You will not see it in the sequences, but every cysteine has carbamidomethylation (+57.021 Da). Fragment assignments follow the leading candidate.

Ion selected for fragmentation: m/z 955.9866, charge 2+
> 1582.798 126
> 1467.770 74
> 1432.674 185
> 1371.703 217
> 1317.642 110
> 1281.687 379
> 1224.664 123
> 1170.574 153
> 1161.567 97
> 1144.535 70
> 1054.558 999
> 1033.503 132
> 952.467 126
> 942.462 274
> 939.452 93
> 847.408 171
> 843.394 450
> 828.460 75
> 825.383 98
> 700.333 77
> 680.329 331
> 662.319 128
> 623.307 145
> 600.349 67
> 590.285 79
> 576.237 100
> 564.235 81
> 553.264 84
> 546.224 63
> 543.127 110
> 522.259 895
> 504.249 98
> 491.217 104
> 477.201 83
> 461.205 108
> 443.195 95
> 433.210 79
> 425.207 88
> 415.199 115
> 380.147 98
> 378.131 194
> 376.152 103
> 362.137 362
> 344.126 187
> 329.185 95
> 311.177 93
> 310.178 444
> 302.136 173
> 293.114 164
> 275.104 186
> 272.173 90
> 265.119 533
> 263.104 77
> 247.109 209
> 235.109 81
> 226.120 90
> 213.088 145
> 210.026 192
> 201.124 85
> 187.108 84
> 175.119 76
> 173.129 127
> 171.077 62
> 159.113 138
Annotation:
* 1054.558 = y10+
* 1281.687 = y13+
* 847.408 = y16-NH3++
* 173.129 = a2+
* 1582.798 = y15+
* 1224.664 = y12+
* 329.185 = b3+
* 311.177 = b3-H2O+
* 272.173 = y2+
* 201.124 = b2+
* 175.119 = y1+
* 828.460 = y8+
* 1467.770 = y14+
* 600.349 = y6+
Leading candidate: SLQDWGGIPEEVSGALPR 0.99
Modified residues: none | Theoretical neutral mass: 1909.9534 Da | Precursor mass error: +2.7 ppm | Bonds covered: 10 of 17 | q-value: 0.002 | Species: Homo sapiens | Residues whose order the peaks leave open: S1-L2, G7-I8, P9-E10, E11-V12, S13-L16

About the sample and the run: The sample analysed here came from Homo sapiens. The sample: material: decellularized lung tissue. Proteins were digested with trypsin. Instrument and fragmentation method: Orbitrap Fusion Lumos, HCD.